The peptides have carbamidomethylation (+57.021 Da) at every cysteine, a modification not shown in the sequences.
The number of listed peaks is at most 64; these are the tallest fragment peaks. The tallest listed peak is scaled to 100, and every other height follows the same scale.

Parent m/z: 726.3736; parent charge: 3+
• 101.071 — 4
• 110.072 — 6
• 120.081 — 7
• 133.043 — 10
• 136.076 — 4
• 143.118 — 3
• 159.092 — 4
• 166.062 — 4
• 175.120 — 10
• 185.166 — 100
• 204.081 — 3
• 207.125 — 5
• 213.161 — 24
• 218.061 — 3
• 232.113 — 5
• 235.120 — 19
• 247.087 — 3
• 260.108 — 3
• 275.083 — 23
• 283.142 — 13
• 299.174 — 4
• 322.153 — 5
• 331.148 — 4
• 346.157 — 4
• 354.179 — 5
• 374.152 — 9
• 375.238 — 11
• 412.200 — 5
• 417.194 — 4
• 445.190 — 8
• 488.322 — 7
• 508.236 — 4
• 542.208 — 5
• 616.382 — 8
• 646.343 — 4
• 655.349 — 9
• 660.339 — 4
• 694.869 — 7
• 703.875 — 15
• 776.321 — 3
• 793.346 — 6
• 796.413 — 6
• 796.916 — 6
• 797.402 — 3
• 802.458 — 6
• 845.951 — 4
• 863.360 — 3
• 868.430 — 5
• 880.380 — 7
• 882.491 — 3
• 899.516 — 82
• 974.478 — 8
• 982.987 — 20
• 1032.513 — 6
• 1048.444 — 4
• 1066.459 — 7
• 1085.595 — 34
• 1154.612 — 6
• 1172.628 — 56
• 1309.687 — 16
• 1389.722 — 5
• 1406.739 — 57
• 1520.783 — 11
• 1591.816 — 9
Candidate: IVGGCVANPHSWPWQISLR (confidence 99%)
Calculated monoisotopic mass: 2176.1000 Da
Error: -0.5 ppm
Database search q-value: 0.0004
Species: Zalophus californianus
Neutral mass: 2176.099 Da
Explained peaks:
- a2, 185.166
- y7, 899.516
- y11, 1406.739
- y9, 1172.628
- y8, 1085.595
- b2, 213.161
- int(GGC), 275.083
- y17++, 982.987
- int(PH), 235.120
- y10, 1309.687
- y11++, 703.875
- int(ANP), 283.142
- y12, 1520.783
- y3, 375.238
- immonium C(cam), 133.043
- y1, 175.120
- y10++, 655.349
- y13, 1591.816
- int(VGGC), 374.152
- y17-NH3++, 974.478
- int(CVAN), 445.190
- y5, 616.382
- y4, 488.322
- y11-H2O++, 694.869
- y6, 802.458
- y9-H2O, 1154.612
- y13++ isotope, 796.916
- immonium H, 110.072
- y13++, 796.413
- y18++, 1032.513
- int(PWQ), 412.200
- int(PH-CO), 207.125
- int(PHS), 322.153
- int(CV-CO), 232.113
- y11-NH3, 1389.722
- immonium W, 159.092
- y14++, 845.951
- y10-H2O++, 646.343
- int(CVA), 331.148
- int(PHSW), 508.236
- immonium Q, 101.071
- y7-NH3, 882.491
- int(CV), 260.108
- int(GC), 218.061

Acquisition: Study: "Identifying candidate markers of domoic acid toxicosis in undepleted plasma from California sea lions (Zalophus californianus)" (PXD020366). Sample from Zalophus californianus. Plasma diluted, reduced (DTT), alkylated (chloroacetamide), LysC/trypsin digested, C18 spin-column cleanup; nanoLC C18 65 min gradient on Orbitrap Fusion Lumos, positive mode, data-dependent HCD, high-resolution MS1 and MS2, label-free MS1 quantification. The sample: material: plasma, undepleted. Protease for the digest: trypsin. Instrument | Orbitrap Fusion Lumos.